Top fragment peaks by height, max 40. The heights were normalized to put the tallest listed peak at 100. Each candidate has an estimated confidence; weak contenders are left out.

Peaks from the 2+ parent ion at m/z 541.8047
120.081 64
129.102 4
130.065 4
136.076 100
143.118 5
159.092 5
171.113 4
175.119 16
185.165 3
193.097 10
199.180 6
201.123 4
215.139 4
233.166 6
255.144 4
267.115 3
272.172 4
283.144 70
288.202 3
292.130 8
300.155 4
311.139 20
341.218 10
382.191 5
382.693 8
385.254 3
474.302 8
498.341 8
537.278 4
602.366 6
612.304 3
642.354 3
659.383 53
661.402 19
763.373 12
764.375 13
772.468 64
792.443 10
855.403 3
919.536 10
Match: YFLGQSVLR
Estimated confidence: high
Alternatives: -
Chemical formula: C51H79N13O13
Mass error: +2.6 ppm
Bonds covered: 7 of 8
Protein match: PRELI domain-containing protein 1, mitochondrial (PRELID1, Q32KN9)
Position in protein: 4-12
Order not fixed by the main ion series: S6-V7
Assigned peaks: y1 +R at 175.119; y2 +L at 288.202; y4 +SV at 474.302; y5 +Q at 602.366; y6 +G at 659.383; y7 +L at 772.468; y8 +F at 919.536; b2 +YF at 311.139; y6-NH3 at 642.354; a2 at 283.144; internal-LG-CO at 143.118; internal-LG at 171.113; immonium F at 120.081; immonium Y at 136.076

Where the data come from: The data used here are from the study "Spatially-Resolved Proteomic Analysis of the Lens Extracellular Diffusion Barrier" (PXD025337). Sample organism: Bos taurus. Experimental condition: material: lens cortex (laser capture microdissected). Peptides were generated by digestion with trypsin. Recorded with HCD fragmentation (instrument: Q Exactive Plus).